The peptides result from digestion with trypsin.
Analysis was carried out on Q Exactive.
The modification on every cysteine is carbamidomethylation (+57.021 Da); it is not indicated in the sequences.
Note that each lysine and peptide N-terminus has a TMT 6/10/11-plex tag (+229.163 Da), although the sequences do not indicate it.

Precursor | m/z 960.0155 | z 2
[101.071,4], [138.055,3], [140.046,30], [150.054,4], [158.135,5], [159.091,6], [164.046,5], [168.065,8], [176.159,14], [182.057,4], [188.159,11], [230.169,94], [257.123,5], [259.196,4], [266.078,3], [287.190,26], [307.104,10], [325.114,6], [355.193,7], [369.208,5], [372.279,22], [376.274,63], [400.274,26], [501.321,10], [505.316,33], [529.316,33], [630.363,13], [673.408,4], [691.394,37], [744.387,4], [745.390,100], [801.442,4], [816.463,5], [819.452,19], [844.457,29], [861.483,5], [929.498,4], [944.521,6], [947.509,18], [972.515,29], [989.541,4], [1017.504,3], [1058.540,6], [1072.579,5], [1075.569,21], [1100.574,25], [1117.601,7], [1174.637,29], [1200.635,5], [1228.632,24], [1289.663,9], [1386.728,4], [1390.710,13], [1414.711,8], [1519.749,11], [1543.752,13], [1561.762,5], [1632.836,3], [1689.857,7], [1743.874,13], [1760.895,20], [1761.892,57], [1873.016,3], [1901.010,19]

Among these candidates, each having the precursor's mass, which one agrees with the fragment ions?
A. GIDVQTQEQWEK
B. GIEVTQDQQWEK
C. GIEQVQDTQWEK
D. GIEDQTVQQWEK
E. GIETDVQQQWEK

GIETDVQQQWEK, listed as E.

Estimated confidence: high, 99%
Explained peaks:
ion	m/z
y1	376.274
y2	505.316
y3	691.394
y4	819.452
y5	947.509
y6	1075.569
y7	1174.637
y8	1289.663
y9	1390.710
y10	1519.749
y11	1632.836
b1	287.190
b2	400.274
b3	529.316
b4	630.363
b5	745.390
b6	844.457
b7	972.515
b8	1100.574
b9	1228.632
b10	1414.711
b11	1543.752
y4-H2O	801.442
y5-H2O	929.498
y6-NH3	1058.540
a1	259.196
a2	372.279
a3	501.321
a6	816.463
a7	944.521
a8	1072.579
a9	1200.635
internal-QQ	257.123
imm Q	101.071
imm W	159.091
intact tag	230.169